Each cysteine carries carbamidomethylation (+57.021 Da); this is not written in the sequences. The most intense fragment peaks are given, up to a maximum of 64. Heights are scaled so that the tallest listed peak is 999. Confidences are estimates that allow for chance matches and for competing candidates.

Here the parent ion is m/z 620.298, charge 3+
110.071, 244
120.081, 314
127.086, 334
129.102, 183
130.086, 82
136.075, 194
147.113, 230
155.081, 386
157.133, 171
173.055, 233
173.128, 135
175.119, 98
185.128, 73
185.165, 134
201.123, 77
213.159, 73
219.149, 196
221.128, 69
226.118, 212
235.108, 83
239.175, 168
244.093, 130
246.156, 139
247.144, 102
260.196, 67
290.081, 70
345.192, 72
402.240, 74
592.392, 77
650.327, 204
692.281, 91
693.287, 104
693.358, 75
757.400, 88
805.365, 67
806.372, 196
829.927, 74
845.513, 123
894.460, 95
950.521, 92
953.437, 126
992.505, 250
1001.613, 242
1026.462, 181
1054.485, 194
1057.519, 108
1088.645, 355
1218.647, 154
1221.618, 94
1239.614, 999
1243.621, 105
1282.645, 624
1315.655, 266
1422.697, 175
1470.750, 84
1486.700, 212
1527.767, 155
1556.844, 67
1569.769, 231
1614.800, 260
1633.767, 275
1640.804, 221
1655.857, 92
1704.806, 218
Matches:
  GPAFGM(ox)PGVHVDGM(ox)DVLK, more likely than not
  DGASGGVASVYHVGPNGWK at M+1, less likely
What each peak is (first sequence): immonium H (110.07); immonium F (120.08); a2 (127.09); y1-H2O (129.10); y1-NH3 (130.09); y1 (147.11); b2 (155.08); b3 (226.12); y2 (260.20); y12-CH4SO (1218.65); y12 (1282.65); y14-CH4SO (1422.70); y14 (1486.70); y15-CH4SO (1569.77); y15 (1633.77); y16-CH4SO (1640.80); y16 (1704.81)

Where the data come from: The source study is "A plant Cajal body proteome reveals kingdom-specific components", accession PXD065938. The sample under study is from Nicotiana benthamiana. Experimental condition: material: leaf nuclear fractions and isolated Cajal bodies; extract: fluorescence-activated sorted nuclei and particles, crosslink reversed; method: label-free, Orbitrap Exploris 480, top20 HCD; pooled peak list. For digestion, trypsin was used. Fragment m/z values are singly charged equivalents where a charge could be assigned, and as recorded otherwise.